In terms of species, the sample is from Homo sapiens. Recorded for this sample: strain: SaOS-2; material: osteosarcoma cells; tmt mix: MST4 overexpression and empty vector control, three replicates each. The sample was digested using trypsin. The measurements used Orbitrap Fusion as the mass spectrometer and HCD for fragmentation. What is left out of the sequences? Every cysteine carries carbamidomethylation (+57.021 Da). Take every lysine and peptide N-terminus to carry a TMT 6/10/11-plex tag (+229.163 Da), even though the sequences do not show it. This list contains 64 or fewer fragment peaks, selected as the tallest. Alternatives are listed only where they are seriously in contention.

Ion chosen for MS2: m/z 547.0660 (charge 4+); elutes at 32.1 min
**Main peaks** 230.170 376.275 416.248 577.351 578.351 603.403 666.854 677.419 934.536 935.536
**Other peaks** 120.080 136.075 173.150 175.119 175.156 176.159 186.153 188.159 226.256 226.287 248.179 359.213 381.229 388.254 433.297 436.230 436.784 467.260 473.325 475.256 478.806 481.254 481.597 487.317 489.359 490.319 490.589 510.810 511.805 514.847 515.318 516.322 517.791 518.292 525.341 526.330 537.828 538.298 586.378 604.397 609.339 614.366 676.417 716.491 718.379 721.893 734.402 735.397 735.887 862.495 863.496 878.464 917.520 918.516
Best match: EGVKTEN(+0.98)DHINLK
How sure: 0.95
Other candidates: none found
PTMs: deamidation on N7; Elemental formula: C87[13C]12H164N21[15N]3O30; Calculated mass: 2184.2359 Da; Precursor mass error: -0.5 ppm; Intensity explained: 38%; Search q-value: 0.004; Measured neutral mass: 2184.235 Da
Ions assigned: y1 at 376.28, y2 at 489.36, y3 at 603.40, y4 at 716.49, b1 at 359.21, b4^2+ at 436.78, b7^2+ at 609.34, b8^2+ at 666.85, b9^2+ at 735.40, b9^3+ at 490.59, y3-NH3 at 586.38, intact tag at 230.17